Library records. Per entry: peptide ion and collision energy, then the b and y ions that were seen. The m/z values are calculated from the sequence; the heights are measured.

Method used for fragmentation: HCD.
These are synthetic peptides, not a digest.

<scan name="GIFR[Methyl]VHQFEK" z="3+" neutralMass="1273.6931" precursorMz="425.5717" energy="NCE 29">
<msms>
<Peak mz="147.11" intensity="22" ion="y1"/>
<Peak mz="171.11" intensity="9" ion="b2"/>
<Peak mz="276.16" intensity="10" ion="y2"/>
<Peak mz="362.72" intensity="11" ion="b6²⁺"/>
<Peak mz="423.22" intensity="16" ion="y3"/>
<Peak mz="426.75" intensity="44" ion="b7²⁺"/>
<Peak mz="479.27" intensity="7" ion="y7²⁺"/>
<Peak mz="488.30" intensity="8" ion="b4"/>
<Peak mz="500.28" intensity="14" ion="b8²⁺"/>
<Peak mz="551.28" intensity="11" ion="y4"/>
<Peak mz="552.80" intensity="100" ion="y8²⁺"/>
<Peak mz="564.80" intensity="11" ion="b9²⁺"/>
<Peak mz="587.37" intensity="11" ion="b5"/>
<Peak mz="609.34" intensity="2" ion="y9²⁺"/>
<Peak mz="688.34" intensity="6" ion="y5"/>
<Peak mz="724.43" intensity="30" ion="b6"/>
<Peak mz="787.41" intensity="2" ion="y6"/>
<Peak mz="852.48" intensity="3" ion="b7"/>
</msms>
</scan>

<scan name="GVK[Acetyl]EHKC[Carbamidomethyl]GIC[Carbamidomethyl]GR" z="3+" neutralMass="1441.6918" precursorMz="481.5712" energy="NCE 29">
<msms>
<Peak mz="157.10" intensity="10" ion="b2"/>
<Peak mz="175.12" intensity="1" ion="y1"/>
<Peak mz="232.14" intensity="3" ion="y2"/>
<Peak mz="327.20" intensity="6" ion="b3"/>
<Peak mz="361.66" intensity="1" ion="y6²⁺"/>
<Peak mz="392.17" intensity="11" ion="y3"/>
<Peak mz="425.70" intensity="10" ion="y7²⁺"/>
<Peak mz="441.22" intensity="3" ion="b7²⁺"/>
<Peak mz="494.23" intensity="28" ion="y8²⁺"/>
<Peak mz="505.26" intensity="2" ion="y4"/>
<Peak mz="526.27" intensity="1" ion="b9²⁺"/>
<Peak mz="558.76" intensity="16" ion="y9²⁺"/>
<Peak mz="562.28" intensity="11" ion="y5"/>
<Peak mz="593.30" intensity="3" ion="b5"/>
<Peak mz="634.80" intensity="3" ion="b11²⁺"/>
<Peak mz="643.81" intensity="100" ion="y10²⁺"/>
<Peak mz="722.31" intensity="17" ion="y6"/>
<Peak mz="850.40" intensity="8" ion="y7"/>
<Peak mz="987.46" intensity="1" ion="y8"/>
</msms>
</scan>

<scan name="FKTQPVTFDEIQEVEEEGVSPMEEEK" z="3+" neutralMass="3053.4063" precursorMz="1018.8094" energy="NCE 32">
<msms>
<Peak mz="147.11" intensity="9" ion="y1"/>
<Peak mz="276.17" intensity="14" ion="b2"/>
<Peak mz="405.20" intensity="15" ion="y3"/>
<Peak mz="505.28" intensity="9" ion="b4"/>
<Peak mz="534.24" intensity="19" ion="y4"/>
<Peak mz="665.28" intensity="5" ion="y5"/>
<Peak mz="701.40" intensity="14" ion="b6"/>
<Peak mz="717.87" intensity="4" ion="b12²⁺"/>
<Peak mz="762.33" intensity="100" ion="y6"/>
<Peak mz="782.39" intensity="11" ion="b13²⁺"/>
<Peak mz="849.37" intensity="95" ion="y7"/>
<Peak mz="948.43" intensity="16" ion="y8"/>
<Peak mz="1005.46" intensity="64" ion="y9"/>
<Peak mz="1064.54" intensity="6" ion="b9"/>
<Peak mz="1134.50" intensity="23" ion="y10"/>
<Peak mz="1193.58" intensity="19" ion="b10"/>
<Peak mz="1195.57" intensity="7" ion="b21²⁺"/>
<Peak mz="1263.54" intensity="20" ion="y11"/>
<Peak mz="1306.67" intensity="17" ion="b11"/>
<Peak mz="1392.58" intensity="26" ion="y12"/>
<Peak mz="1434.73" intensity="8" ion="b12"/>
<Peak mz="1491.65" intensity="7" ion="y13"/>
<Peak mz="1563.77" intensity="8" ion="b13"/>
<Peak mz="1620.69" intensity="4" ion="y14"/>
</msms>
</scan>

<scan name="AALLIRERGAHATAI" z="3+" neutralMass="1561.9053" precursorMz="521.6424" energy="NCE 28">
<msms>
<Peak mz="132.10" intensity="26" ion="y1"/>
<Peak mz="143.08" intensity="3" ion="b2"/>
<Peak mz="203.14" intensity="31" ion="y2"/>
<Peak mz="256.17" intensity="2" ion="b3"/>
<Peak mz="304.19" intensity="5" ion="y3"/>
<Peak mz="462.29" intensity="2" ion="b8²⁺"/>
<Peak mz="526.32" intensity="2" ion="b10²⁺"/>
<Peak mz="594.85" intensity="50" ion="b11²⁺"/>
<Peak mz="597.84" intensity="2" ion="y11²⁺"/>
<Peak mz="630.37" intensity="44" ion="b12²⁺"/>
<Peak mz="654.38" intensity="6" ion="y12²⁺"/>
<Peak mz="680.89" intensity="73" ion="b13²⁺"/>
<Peak mz="710.92" intensity="15" ion="y13²⁺"/>
<Peak mz="716.41" intensity="100" ion="b14²⁺"/>
<Peak mz="746.44" intensity="5" ion="y14²⁺"/>
</msms>
</scan>

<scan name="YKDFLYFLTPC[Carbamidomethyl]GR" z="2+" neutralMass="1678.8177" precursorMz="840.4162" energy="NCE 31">
<msms>
<Peak mz="175.12" intensity="7" ion="y1"/>
<Peak mz="232.14" intensity="3" ion="y2"/>
<Peak mz="292.17" intensity="26" ion="b2"/>
<Peak mz="407.19" intensity="26" ion="b3"/>
<Peak mz="489.22" intensity="49" ion="y4"/>
<Peak mz="554.26" intensity="13" ion="b4"/>
<Peak mz="590.27" intensity="41" ion="y5"/>
<Peak mz="667.34" intensity="21" ion="b5"/>
<Peak mz="703.36" intensity="39" ion="y6"/>
<Peak mz="758.88" intensity="10" ion="y12²⁺"/>
<Peak mz="830.41" intensity="12" ion="b6"/>
<Peak mz="850.42" intensity="75" ion="y7"/>
<Peak mz="977.48" intensity="7" ion="b7"/>
<Peak mz="1013.49" intensity="100" ion="y8"/>
<Peak mz="1090.56" intensity="6" ion="b8"/>
<Peak mz="1126.57" intensity="33" ion="y9"/>
<Peak mz="1191.61" intensity="4" ion="b9"/>
<Peak mz="1273.64" intensity="23" ion="y10"/>
<Peak mz="1388.67" intensity="44" ion="y11"/>
</msms>
</scan>

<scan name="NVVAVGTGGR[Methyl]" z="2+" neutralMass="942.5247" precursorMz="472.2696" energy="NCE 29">
<msms>
<Peak mz="189.13" intensity="6" ion="y1"/>
<Peak mz="214.12" intensity="58" ion="b2"/>
<Peak mz="280.66" intensity="1" ion="y6²⁺"/>
<Peak mz="303.18" intensity="4" ion="y3"/>
<Peak mz="313.19" intensity="29" ion="b3"/>
<Peak mz="365.71" intensity="1" ion="y8²⁺"/>
<Peak mz="384.22" intensity="16" ion="b4"/>
<Peak mz="404.23" intensity="8" ion="y4"/>
<Peak mz="461.25" intensity="54" ion="y5"/>
<Peak mz="483.29" intensity="2" ion="b5"/>
<Peak mz="560.32" intensity="42" ion="y6"/>
<Peak mz="631.35" intensity="91" ion="y7"/>
<Peak mz="730.42" intensity="100" ion="y8"/>
</msms>
</scan>

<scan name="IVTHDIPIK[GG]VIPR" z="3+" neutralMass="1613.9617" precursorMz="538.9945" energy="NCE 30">
<msms>
<Peak mz="175.12" intensity="11" ion="y1"/>
<Peak mz="213.16" intensity="12" ion="b2"/>
<Peak mz="272.17" intensity="45" ion="y2"/>
<Peak mz="340.19" intensity="4" ion="b6²⁺"/>
<Peak mz="363.73" intensity="26" ion="y5²⁺"/>
<Peak mz="385.26" intensity="33" ion="y3"/>
<Peak mz="388.72" intensity="10" ion="b7²⁺"/>
<Peak mz="420.28" intensity="2" ion="y6²⁺"/>
<Peak mz="451.27" intensity="3" ion="b4"/>
<Peak mz="468.80" intensity="40" ion="y7²⁺"/>
<Peak mz="484.32" intensity="100" ion="y4"/>
<Peak mz="525.35" intensity="4" ion="y8²⁺"/>
<Peak mz="566.29" intensity="38" ion="b5"/>
<Peak mz="651.39" intensity="19" ion="y10²⁺"/>
<Peak mz="679.38" intensity="79" ion="b6"/>
<Peak mz="701.91" intensity="15" ion="y11²⁺"/>
<Peak mz="726.46" intensity="53" ion="y5"/>
<Peak mz="751.45" intensity="8" ion="y12²⁺"/>
<Peak mz="776.43" intensity="12" ion="b7"/>
<Peak mz="839.55" intensity="9" ion="y6"/>
<Peak mz="889.51" intensity="23" ion="b8"/>
<Peak mz="936.60" intensity="21" ion="y7"/>
<Peak mz="1049.68" intensity="3" ion="y8"/>
<Peak mz="1164.71" intensity="6" ion="y9"/>
</msms>
</scan>

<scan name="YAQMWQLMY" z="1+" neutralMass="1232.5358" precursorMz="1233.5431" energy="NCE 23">
<msms>
<Peak mz="313.12" intensity="1" ion="y2"/>
<Peak mz="363.17" intensity="9" ion="b3"/>
<Peak mz="426.21" intensity="1" ion="y3"/>
<Peak mz="494.21" intensity="10" ion="b4"/>
<Peak mz="554.26" intensity="11" ion="y4"/>
<Peak mz="680.29" intensity="30" ion="b5"/>
<Peak mz="740.34" intensity="16" ion="y5"/>
<Peak mz="808.34" intensity="48" ion="b6"/>
<Peak mz="871.38" intensity="4" ion="y6"/>
<Peak mz="921.43" intensity="100" ion="b7"/>
<Peak mz="999.44" intensity="7" ion="y7"/>
<Peak mz="1052.47" intensity="79" ion="b8"/>
</msms>
</scan>

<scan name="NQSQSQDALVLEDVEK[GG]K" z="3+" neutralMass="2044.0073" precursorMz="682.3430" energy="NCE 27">
<msms>
<Peak mz="147.11" intensity="7" ion="y1"/>
<Peak mz="243.11" intensity="26" ion="b2"/>
<Peak mz="330.14" intensity="4" ion="b3"/>
<Peak mz="389.25" intensity="22" ion="y2"/>
<Peak mz="458.20" intensity="5" ion="b4"/>
<Peak mz="487.76" intensity="14" ion="y7²⁺"/>
<Peak mz="518.29" intensity="21" ion="y3"/>
<Peak mz="537.30" intensity="6" ion="y8²⁺"/>
<Peak mz="545.23" intensity="3" ion="b5"/>
<Peak mz="617.36" intensity="19" ion="y4"/>
<Peak mz="686.87" intensity="2" ion="y11²⁺"/>
<Peak mz="732.39" intensity="49" ion="y5"/>
<Peak mz="750.90" intensity="3" ion="y12²⁺"/>
<Peak mz="788.32" intensity="12" ion="b7"/>
<Peak mz="794.41" intensity="9" ion="y13²⁺"/>
<Peak mz="858.44" intensity="5" ion="y14²⁺"/>
<Peak mz="859.35" intensity="36" ion="b8"/>
<Peak mz="861.43" intensity="77" ion="y6"/>
<Peak mz="901.96" intensity="21" ion="y15²⁺"/>
<Peak mz="965.99" intensity="2" ion="y16²⁺"/>
<Peak mz="972.44" intensity="33" ion="b9"/>
<Peak mz="974.52" intensity="100" ion="y7"/>
<Peak mz="1071.51" intensity="12" ion="b10"/>
<Peak mz="1073.58" intensity="43" ion="y8"/>
<Peak mz="1186.67" intensity="10" ion="y9"/>
<Peak mz="1257.70" intensity="5" ion="y10"/>
<Peak mz="1372.73" intensity="4" ion="y11"/>
<Peak mz="1587.82" intensity="2" ion="y13"/>
</msms>
</scan>

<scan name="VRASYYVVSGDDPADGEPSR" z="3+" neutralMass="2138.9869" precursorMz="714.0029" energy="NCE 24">
<msms>
<Peak mz="175.12" intensity="4" ion="y1"/>
<Peak mz="262.15" intensity="1" ion="y2"/>
<Peak mz="359.20" intensity="46" ion="y3"/>
<Peak mz="370.69" intensity="7" ion="b6²⁺"/>
<Peak mz="414.70" intensity="94" ion="y8²⁺"/>
<Peak mz="420.22" intensity="27" ion="b7²⁺"/>
<Peak mz="469.76" intensity="28" ion="b8²⁺"/>
<Peak mz="472.21" intensity="16" ion="y9²⁺"/>
<Peak mz="488.25" intensity="4" ion="y4"/>
<Peak mz="513.27" intensity="19" ion="b9²⁺"/>
<Peak mz="529.72" intensity="2" ion="y10²⁺"/>
<Peak mz="545.27" intensity="25" ion="y5"/>
<Peak mz="558.23" intensity="7" ion="y11²⁺"/>
<Peak mz="577.31" intensity="7" ion="b5"/>
<Peak mz="599.30" intensity="3" ion="b11²⁺"/>
<Peak mz="601.75" intensity="39" ion="y12²⁺"/>
<Peak mz="651.28" intensity="24" ion="y13²⁺"/>
<Peak mz="656.81" intensity="11" ion="b12²⁺"/>
<Peak mz="660.29" intensity="21" ion="y6"/>
<Peak mz="705.34" intensity="11" ion="b13²⁺"/>
<Peak mz="731.33" intensity="13" ion="y7"/>
<Peak mz="740.37" intensity="41" ion="b6"/>
<Peak mz="740.86" intensity="5" ion="b14²⁺"/>
<Peak mz="798.37" intensity="4" ion="b15²⁺"/>
<Peak mz="826.88" intensity="2" ion="b16²⁺"/>
<Peak mz="828.38" intensity="80" ion="y8"/>
<Peak mz="839.44" intensity="100" ion="b7"/>
<Peak mz="891.40" intensity="12" ion="b17²⁺"/>
<Peak mz="938.51" intensity="63" ion="b8"/>
<Peak mz="943.41" intensity="19" ion="y9"/>
<Peak mz="1025.54" intensity="16" ion="b9"/>
<Peak mz="1058.44" intensity="16" ion="y10"/>
<Peak mz="1082.56" intensity="2" ion="b10"/>
<Peak mz="1115.46" intensity="32" ion="y11"/>
<Peak mz="1197.59" intensity="6" ion="b11"/>
<Peak mz="1202.49" intensity="54" ion="y12"/>
<Peak mz="1301.56" intensity="12" ion="y13"/>
<Peak mz="1312.62" intensity="32" ion="b12"/>
</msms>
</scan>

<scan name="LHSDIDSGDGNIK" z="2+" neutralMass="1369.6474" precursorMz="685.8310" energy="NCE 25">
<msms>
<Peak mz="147.11" intensity="6" ion="y1"/>
<Peak mz="251.15" intensity="100" ion="b2"/>
<Peak mz="260.20" intensity="2" ion="y2"/>
<Peak mz="338.18" intensity="11" ion="b3"/>
<Peak mz="431.26" intensity="12" ion="y4"/>
<Peak mz="453.21" intensity="8" ion="b4"/>
<Peak mz="556.24" intensity="2" ion="b11²⁺"/>
<Peak mz="566.29" intensity="9" ion="b5"/>
<Peak mz="603.31" intensity="3" ion="y6"/>
<Peak mz="612.78" intensity="2" ion="b12²⁺"/>
<Peak mz="629.29" intensity="59" ion="y12²⁺"/>
<Peak mz="681.32" intensity="9" ion="b6"/>
<Peak mz="690.34" intensity="14" ion="y7"/>
<Peak mz="768.35" intensity="1" ion="b7"/>
<Peak mz="805.37" intensity="13" ion="y8"/>
<Peak mz="918.45" intensity="7" ion="y9"/>
<Peak mz="940.40" intensity="5" ion="b9"/>
<Peak mz="1033.48" intensity="11" ion="y10"/>
<Peak mz="1111.47" intensity="5" ion="b11"/>
<Peak mz="1120.51" intensity="80" ion="y11"/>
<Peak mz="1224.55" intensity="3" ion="b12"/>
</msms>
</scan>

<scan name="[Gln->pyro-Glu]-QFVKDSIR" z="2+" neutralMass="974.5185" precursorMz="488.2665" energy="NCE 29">
<msms>
<Peak mz="175.12" intensity="19" ion="y1"/>
<Peak mz="259.11" intensity="3" ion="b2"/>
<Peak mz="288.20" intensity="4" ion="y2"/>
<Peak mz="309.68" intensity="46" ion="y5²⁺"/>
<Peak mz="358.18" intensity="4" ion="b3"/>
<Peak mz="359.22" intensity="30" ion="y6²⁺"/>
<Peak mz="375.24" intensity="44" ion="y3"/>
<Peak mz="432.75" intensity="3" ion="y7²⁺"/>
<Peak mz="486.27" intensity="2" ion="b4"/>
<Peak mz="490.26" intensity="100" ion="y4"/>
<Peak mz="601.30" intensity="19" ion="b5"/>
<Peak mz="618.36" intensity="58" ion="y5"/>
<Peak mz="688.33" intensity="3" ion="b6"/>
<Peak mz="717.43" intensity="7" ion="y6"/>
<Peak mz="801.41" intensity="2" ion="b7"/>
</msms>
</scan>